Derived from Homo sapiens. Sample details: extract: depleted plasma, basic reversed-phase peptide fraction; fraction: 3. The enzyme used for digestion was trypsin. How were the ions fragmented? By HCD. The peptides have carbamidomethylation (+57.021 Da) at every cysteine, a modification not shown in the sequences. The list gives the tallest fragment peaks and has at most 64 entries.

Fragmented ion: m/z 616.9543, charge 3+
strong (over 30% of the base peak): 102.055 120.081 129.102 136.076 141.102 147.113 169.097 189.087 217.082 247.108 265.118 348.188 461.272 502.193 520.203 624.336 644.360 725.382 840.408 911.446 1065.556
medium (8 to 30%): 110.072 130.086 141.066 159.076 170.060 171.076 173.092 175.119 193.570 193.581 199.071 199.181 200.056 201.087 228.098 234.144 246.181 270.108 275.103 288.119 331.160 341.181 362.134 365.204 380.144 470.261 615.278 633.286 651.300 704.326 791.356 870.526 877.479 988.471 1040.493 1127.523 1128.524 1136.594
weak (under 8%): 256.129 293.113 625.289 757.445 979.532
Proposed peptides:
1) EYSGTIASEAN[Deamidated]TYLNSK 99%
Modifications: deamidation on N11; Theoretical neutral mass: 1847.8425 Da; Bonds covered: 13 of 16; Organism: Homo sapiens
Identified fragments:
840.408  y7
911.446  y8
102.055  a1
217.082  SE internal
136.076  immonium Y
624.336  y5
348.188  y3
129.102  y1-18
265.118  a2
147.113  y1
725.382  y6
461.272  y4
520.203  b5-18
189.087  SE-28 internal
199.071  SE-18 internal
130.086  y1-17
234.144  y2
633.286  b6-18
173.092  EA-28 internal
1128.524  y10 iso1
270.108  ASE-18 internal
1127.523  y10
288.119  ASE internal
159.076  GT internal
331.160  y3-17
380.144  b3
704.326  b7-18
275.103  b2-18
791.356  b8-18
1040.493  y9
651.300  b6
141.066  GT-18 internal
201.087  EA internal
362.134  b3-18
293.113  b2